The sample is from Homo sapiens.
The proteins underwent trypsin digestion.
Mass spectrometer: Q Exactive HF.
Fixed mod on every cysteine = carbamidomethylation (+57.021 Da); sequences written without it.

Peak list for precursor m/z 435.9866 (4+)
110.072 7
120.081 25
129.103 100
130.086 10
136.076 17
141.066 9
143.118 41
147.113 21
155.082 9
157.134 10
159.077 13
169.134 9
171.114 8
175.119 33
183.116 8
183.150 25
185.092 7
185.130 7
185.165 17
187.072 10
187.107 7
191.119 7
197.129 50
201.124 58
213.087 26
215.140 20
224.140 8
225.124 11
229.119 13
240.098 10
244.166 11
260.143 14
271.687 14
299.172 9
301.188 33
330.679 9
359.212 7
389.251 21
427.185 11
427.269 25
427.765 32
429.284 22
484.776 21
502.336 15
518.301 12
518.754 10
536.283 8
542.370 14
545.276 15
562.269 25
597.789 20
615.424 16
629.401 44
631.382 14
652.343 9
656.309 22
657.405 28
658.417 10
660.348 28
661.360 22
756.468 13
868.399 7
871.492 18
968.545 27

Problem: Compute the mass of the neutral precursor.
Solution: The m/z less the proton mass (1.00728), all multiplied by 4, is 1739.917 Da.

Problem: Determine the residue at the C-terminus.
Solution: That is lysine (K).

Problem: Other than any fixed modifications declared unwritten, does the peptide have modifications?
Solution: No, none to report.

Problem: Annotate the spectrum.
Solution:
y(1) 147.113
y(2) 244.166
y(3) 301.188
y(4) 429.284
y(5) 542.370
y(5)^2 271.687
y(7) 756.468
y(8) 871.492
y(9) 968.545
y(9)^2 484.776
b(2) 229.119
y(1)-H2O 129.103
y(1)-NH3 130.086
b(6)-H2O 656.309
a(2) 201.124
MKV internal 359.212
PDVD internal 427.185

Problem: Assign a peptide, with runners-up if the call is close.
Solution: VEGEMKVPDVDIKGPK - 99%

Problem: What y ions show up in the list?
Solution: y1, y2, y3, y4, y5, y7, y8 and y9.

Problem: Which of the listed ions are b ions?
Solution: b2.

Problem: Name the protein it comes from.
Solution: Neuroblast differentiation-associated protein AHNAK (AHNAK, Q09666), residues 1348 to 1363.